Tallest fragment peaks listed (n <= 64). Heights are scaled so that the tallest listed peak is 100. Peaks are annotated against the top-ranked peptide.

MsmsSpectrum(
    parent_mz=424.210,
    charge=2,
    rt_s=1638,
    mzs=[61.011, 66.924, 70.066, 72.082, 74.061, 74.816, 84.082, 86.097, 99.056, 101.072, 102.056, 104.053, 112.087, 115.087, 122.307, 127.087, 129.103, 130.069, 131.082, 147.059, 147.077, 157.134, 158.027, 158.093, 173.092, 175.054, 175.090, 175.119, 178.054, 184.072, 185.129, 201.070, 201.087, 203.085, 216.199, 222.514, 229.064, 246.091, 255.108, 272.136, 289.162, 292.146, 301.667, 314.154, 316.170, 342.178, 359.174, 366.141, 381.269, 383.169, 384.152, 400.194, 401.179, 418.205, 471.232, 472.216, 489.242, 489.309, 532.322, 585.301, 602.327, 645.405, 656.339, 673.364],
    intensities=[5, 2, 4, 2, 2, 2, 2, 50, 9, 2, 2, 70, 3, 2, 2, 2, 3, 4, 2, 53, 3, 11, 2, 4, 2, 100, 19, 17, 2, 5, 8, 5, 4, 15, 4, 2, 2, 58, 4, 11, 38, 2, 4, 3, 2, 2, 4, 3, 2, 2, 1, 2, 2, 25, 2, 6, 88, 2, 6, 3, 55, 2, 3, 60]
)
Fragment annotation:
175.119 y(1) +R
289.162 y(2) +N
418.205 y(3) +E
489.242 y(4) +A
602.327 y(5) +L
301.667 y(5)^2
673.364 y(6) +A
175.054 b(1) +[Carbamyl]-M
246.091 b(2) +A
359.174 b(3) +L
158.093 y(1)-NH3
272.136 y(2)-NH3
400.194 y(3)-H2O
401.179 y(3)-NH3
471.232 y(4)-H2O
472.216 y(4)-NH3
585.301 y(5)-NH3
656.339 y(6)-NH3
147.059 a(1)
157.134 int AL-CO
173.092 int AE-CO
185.129 int AL
201.087 int AE
86.097 imm. L/I
102.056 imm. E
104.053 imm. M
112.087 imm. R-NH3
Peptide call: [Carbamyl]-MALAENR [good]
Formula: C33H58N12O12S; Bond coverage: 6 of 6; From protein: Outer membrane protein OprM (oprM, A0A0S4KS28); Taxon: Candidatus Nitrospira; Residues the ladder does not order: none

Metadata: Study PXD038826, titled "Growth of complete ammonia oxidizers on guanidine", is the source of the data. Source organism: Candidatus Nitrospira inopinata. Proteomics of the comammox bacterium Nitrospira inopinata grown on guanidine or ammonium as sole substrate. The design compares protein expression between the two substrate treatments, with replicate cultures. Protease used: trypsin. The spectra come from Q Exactive HF, and fragmentation was by HCD.